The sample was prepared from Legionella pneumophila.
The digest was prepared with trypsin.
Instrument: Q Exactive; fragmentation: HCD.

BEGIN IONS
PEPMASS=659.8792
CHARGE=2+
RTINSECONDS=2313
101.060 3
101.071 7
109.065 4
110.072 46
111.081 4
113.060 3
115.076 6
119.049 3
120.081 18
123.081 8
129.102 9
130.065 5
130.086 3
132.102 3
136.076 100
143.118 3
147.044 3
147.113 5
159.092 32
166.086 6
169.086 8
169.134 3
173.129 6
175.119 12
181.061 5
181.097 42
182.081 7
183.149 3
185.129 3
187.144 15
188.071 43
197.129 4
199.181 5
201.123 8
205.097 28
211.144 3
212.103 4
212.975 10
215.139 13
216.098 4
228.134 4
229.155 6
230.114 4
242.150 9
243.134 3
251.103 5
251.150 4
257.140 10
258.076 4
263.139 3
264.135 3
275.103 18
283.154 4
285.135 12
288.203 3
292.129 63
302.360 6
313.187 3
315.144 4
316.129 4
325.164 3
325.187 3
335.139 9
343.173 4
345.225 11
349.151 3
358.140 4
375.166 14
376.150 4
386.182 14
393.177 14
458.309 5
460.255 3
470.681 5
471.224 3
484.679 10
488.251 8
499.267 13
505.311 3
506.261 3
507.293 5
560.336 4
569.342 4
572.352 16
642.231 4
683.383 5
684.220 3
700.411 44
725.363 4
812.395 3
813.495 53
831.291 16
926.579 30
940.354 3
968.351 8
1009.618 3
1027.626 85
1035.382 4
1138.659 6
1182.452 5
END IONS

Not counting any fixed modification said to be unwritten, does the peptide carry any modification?
No modifications to list.

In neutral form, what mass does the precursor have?
The neutral mass is 1317.744 Da, from (m/z − 1.00728) × 2.

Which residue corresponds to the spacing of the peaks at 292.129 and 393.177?
The gap equals 101.048 and corresponds to threonine (T), which has a residue mass of 101.048.

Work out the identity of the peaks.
[(136.076, "imm Y"), (1027.626, "y9"), (292.129, "b2"), (813.495, "y7"), (700.411, "y6"), (926.579, "y8"), (275.103, "b2-NH3"), (572.352, "y5"), (187.144, "internal TL-CO"), (375.166, "b3-H2O"), (393.177, "b3"), (215.139, "internal TL"), (175.119, "y1"), (345.225, "y3"), (242.150, "internal IQ"), (488.251, "b4-H2O"), (101.071, "imm Q"), (1138.659, "y10-NH3"), (683.383, "y6-NH3"), (458.309, "y4"), (569.342, "y10-H2O^2"), (212.103, "internal QT-H2O"), (228.134, "internal NL"), (197.129, "internal TL-H2O"), (230.114, "internal QT"), (376.150, "b3-NH3"), (264.135, "a2"), (288.203, "y2"), (506.261, "b4"), (1009.618, "y9-H2O"), (505.311, "y9-H2O^2")]

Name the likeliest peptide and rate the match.
YQTLIQNLGLR
Certainty: firm
Lower-ranked matches: none found

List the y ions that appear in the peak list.
y1, y2, y3, y4, y5, y6, y7, y8 and y9.

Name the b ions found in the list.
b2, b3 and b4.

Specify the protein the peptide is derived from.
Small ribosomal subunit protein uS15 (rpsO, Q5ZRV7), residues 78 to 88.